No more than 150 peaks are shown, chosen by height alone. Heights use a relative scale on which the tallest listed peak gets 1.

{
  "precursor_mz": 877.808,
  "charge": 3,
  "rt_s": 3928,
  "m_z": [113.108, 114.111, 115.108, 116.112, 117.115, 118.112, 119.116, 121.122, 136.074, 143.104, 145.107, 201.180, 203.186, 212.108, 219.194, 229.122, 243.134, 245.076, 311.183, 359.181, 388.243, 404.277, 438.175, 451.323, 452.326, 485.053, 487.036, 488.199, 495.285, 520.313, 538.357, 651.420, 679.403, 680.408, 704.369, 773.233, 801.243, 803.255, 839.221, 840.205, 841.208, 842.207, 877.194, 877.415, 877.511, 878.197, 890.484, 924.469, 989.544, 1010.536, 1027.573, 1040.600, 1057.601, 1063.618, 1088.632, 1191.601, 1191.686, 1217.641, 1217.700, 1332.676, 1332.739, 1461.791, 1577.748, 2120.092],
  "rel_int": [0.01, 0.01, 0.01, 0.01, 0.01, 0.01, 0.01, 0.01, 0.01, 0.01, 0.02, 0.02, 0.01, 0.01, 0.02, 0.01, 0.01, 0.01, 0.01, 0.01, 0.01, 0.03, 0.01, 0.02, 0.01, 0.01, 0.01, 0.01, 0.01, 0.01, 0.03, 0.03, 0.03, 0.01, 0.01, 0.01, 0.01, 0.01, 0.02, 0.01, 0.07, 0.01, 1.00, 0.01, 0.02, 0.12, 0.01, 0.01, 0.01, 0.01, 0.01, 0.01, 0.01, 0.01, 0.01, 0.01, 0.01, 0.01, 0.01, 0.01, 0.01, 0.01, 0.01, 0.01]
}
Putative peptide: (itraq8)-VFGAPNVVEDEIDQYLSK(itraq8) (confidence 0.90)
Mods: an iTRAQ 8-plex tag on the N-terminus and an iTRAQ 8-plex tag on K18
Formula: C105[13C]14H187N27[15N]2O37
Calculated monoisotopic mass: 2630.4053 Da
Matched intensity: 13%
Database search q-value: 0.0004
Species: Homo sapiens
Precursor neutral mass: 2630.402 Da
Order taken from the database: F2-A4, P5-V8, D13-L16
Ion assignments: y2 (538.36), a4 (651.42), b4 (679.40), b1 (404.28), y1 (451.32), tag reporter (116.11), tag reporter (118.11), immonium Y (136.07), tag reporter (117.12), tag reporter (114.11), tag reporter (121.12), tag reporter (113.11), tag reporter (119.12), y6 (1057.60), b8 (1088.63), b11 (1461.79), b9 (1217.70), b10 (1332.74), tag reporter (115.11), b4 M+1 (680.41)

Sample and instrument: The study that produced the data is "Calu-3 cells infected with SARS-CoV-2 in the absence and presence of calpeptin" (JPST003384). The sample analysed here came from Homo sapiens. The sample: strain: Calu-3; material: cells. The peptides result from digestion with trypsin. MS instrument: TripleTOF 5600.